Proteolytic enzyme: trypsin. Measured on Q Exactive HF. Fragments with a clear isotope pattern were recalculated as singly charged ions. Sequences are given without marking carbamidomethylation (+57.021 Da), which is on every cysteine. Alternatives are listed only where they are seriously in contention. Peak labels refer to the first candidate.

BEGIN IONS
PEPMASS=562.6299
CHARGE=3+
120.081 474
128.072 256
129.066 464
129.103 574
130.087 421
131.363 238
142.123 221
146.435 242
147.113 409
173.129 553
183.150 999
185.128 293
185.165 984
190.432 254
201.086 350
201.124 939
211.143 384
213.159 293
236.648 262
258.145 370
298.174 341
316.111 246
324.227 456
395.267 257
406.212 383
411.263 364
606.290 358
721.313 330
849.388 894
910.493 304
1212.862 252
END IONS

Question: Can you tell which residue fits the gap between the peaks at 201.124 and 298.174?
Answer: The gap is 97.050, which matches proline (P), residue mass 97.053.

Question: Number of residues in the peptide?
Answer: The peptide has 16 residues.

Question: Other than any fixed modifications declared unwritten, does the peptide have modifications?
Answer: No, there is none to report.

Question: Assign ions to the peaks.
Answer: 129.066 -> internal GA, 129.103 -> y1-18, 130.087 -> y1-17, 147.113 -> y1, 173.129 -> a2, 183.150 -> internal PI-28, 185.128 -> internal LA, 201.086 -> internal AE, 201.124 -> b2, 211.143 -> internal PI, 258.145 -> y2-17, 298.174 -> b3, 324.227 -> internal PIL, 395.267 -> internal PILA, 406.212 -> y3, 411.263 -> b4, 606.290 -> y5, 721.313 -> y6, 849.388 -> y8

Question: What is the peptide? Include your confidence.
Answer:
  ISPILAEIGADAEMQK (confidence 99%)

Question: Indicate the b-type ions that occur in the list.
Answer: b2, b3 and b4.

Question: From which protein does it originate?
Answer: Eukaryotic translation initiation factor 3 subunit A (TIF32, A0A8S8ZVP5), residues 447 to 462.